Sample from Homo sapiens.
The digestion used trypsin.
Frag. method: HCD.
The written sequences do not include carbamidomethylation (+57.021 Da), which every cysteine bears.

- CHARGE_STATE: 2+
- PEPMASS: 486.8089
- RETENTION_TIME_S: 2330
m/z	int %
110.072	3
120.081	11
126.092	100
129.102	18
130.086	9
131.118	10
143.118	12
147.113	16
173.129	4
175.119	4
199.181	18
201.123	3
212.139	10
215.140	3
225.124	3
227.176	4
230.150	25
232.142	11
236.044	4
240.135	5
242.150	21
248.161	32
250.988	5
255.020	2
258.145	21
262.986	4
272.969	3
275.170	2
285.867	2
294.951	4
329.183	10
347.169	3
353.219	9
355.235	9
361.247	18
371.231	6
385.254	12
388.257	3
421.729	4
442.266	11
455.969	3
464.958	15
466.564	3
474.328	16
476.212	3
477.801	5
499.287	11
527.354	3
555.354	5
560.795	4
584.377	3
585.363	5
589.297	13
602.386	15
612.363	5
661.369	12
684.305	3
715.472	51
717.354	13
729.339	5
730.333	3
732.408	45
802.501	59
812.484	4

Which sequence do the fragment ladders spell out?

A precursor at m/z 486.8089 with charge 2+ means a neutral mass of 971.603 Da.

Reading from the C-terminal end, the y series starts at water plus a proton (19.018):
y1 147.113: +128.095 = K
y2 248.161: +101.048 = T
y3 361.247: +113.086 = L/I
y4 474.328: +113.081 = L/I
y5 602.386: +128.058 = Q
y6 715.472: +113.086 = L/I
y7 802.501: +87.029 = S
Delta mass, final y ion to intact peptide (MH+): 170.11 = a gap that may be A + V, or G + L/I (this step gives no order)

b series, read from the N-terminus, beginning at a proton (1.007):
b2 258.145: +257.138 = a gap that may be E + K, or R + T (this step gives no order)
b3 371.231: +113.086 = L/I
b4 499.287: +128.056 = Q
b5 612.363: +113.076 = L/I
Step from the final b ion to the whole peptide (MH+ - H2O): 342.24 = residues not identified by this step

Result: [gap 170.11]SLQLLTK, incomplete where a mass is shown. L stands for leucine or isoleucine, which have the same mass.

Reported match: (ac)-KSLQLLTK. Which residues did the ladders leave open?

(ac)-K accounts for the 170.11 gap (calc. 170.106).
Its calculated mass is 971.602 Da, and the precursor gives 971.603.

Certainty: almost certain
Fragment ions: 147.113 (y_1) | 248.161 (y_2) | 361.247 (y_3) | 474.328 (y_4) | 602.386 (y_5) | 715.472 (y_6) | 802.501 (y_7) | 258.145 (b_2) | 371.231 (b_3) | 499.287 (b_4) | 612.363 (b_5) | 129.102 (y_1-H2O) | 130.086 (y_1-NH3) | 584.377 (y_5-H2O) | 585.363 (y_5-NH3) | 240.135 (b_2-H2O) | 353.219 (b_3-H2O) | 143.118 (a_1) | 230.150 (a_2) | 477.801 (parent-H2O++) | 173.129 (int(SL-CO)) | 199.181 (int(LL-CO)) | 201.123 (int(SL)) | 215.140 (int(LT)) | 227.176 (int(LL)) | 242.150 (int(LQ)) | 329.183 (int(SLQ)) | 355.235 (int(LQL)) | 442.266 (int(SLQL))